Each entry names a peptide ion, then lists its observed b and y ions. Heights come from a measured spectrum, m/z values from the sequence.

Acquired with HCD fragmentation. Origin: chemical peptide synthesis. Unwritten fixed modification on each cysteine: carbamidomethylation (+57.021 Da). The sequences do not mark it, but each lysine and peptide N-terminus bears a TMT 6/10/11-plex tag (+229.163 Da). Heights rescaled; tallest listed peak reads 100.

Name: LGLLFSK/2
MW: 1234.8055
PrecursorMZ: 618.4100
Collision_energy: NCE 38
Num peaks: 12
343.2543 84 b1+
376.2757 55 y1+
400.2757 62 b2+
463.3078 66 y2+
513.3598 93 b3+
610.3762 95 y3+
626.4438 73 b4+
723.4603 78 y4+
773.5123 29 b5+
836.5443 21 y5+
860.5443 17 b6+
893.5658 100 y6+

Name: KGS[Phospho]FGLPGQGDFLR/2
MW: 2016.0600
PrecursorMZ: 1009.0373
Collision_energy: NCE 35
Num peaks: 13
175.1190 45 y1+
288.2030 4 y2+
435.2714 100 y3+
550.2984 5 y4+
587.4281 41 b1+
607.3198 8 y5+
644.4496 14 b2+
735.3784 7 y6+
792.3999 9 y7+
889.4526 74 y8+
1059.5582 16 y10+
1128.6218 10 b6+
1206.6266 20 y11+

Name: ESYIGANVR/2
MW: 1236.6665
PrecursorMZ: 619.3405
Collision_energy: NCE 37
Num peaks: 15
175.1190 72 y1+
274.1874 12 y2+
359.2128 38 b1+
388.2303 6 y3+
446.2448 41 b2+
459.2674 5 y4+
516.2889 24 y5+
609.3082 100 b3+
629.3729 19 y6+
722.3922 42 b4+
779.4137 80 b5+
792.4363 18 y7+
850.4508 46 b6+
879.4683 62 y8+
964.4937 46 b7+

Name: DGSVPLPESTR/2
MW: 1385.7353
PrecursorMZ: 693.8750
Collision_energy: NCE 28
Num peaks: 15
175.1190 22 y1+
276.1666 4 y2+
345.1971 100 b1+
363.1987 36 y3+
402.2186 6 b2+
489.2506 20 b3+
588.3190 60 b4+
798.4559 32 b6+
799.4308 45 y7+
898.4993 4 y8+
985.5313 3 y9+
1024.5513 12 b8+
1042.5527 39 y10+
1111.5833 3 b9+
1212.6310 3 b10+

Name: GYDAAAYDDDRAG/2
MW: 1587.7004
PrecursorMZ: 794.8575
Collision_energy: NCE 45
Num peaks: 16
147.0764 6 y2+
287.1917 37 b1+
303.1775 96 y3+
418.2045 82 y4+
450.2550 14 b2+
533.2314 30 y5+
565.2819 100 b3+
636.3190 49 b4+
707.3562 41 b5+
778.3933 18 b6+
811.3217 1 y7+
882.3588 3 y8+
941.4566 1 b7+
953.3959 2 y9+
1024.4330 9 y10+
1056.4835 1 b8+

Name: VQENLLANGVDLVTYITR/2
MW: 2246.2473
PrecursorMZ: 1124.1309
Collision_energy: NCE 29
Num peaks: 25
175.1190 27 y1+
276.1666 10 y2+
329.2386 63 b1+
457.2972 18 b2+
586.3398 33 b3+
653.3617 23 y5+
700.3827 32 b4+
813.4668 67 b5+
865.5142 100 y7+
926.5508 77 b6+
980.5411 20 y8+
997.5880 38 b7+
1079.6095 27 y9+
1111.6309 26 b8+
1136.6310 40 y10+
1168.6523 15 b9+
1250.6740 46 y11+
1267.7208 20 b10+
1321.7111 78 y12+
1382.7477 64 b11+
1434.7952 54 y13+
1594.9001 20 b13+
1661.9221 25 y15+
1790.9647 14 y16+
1919.0233 24 y17+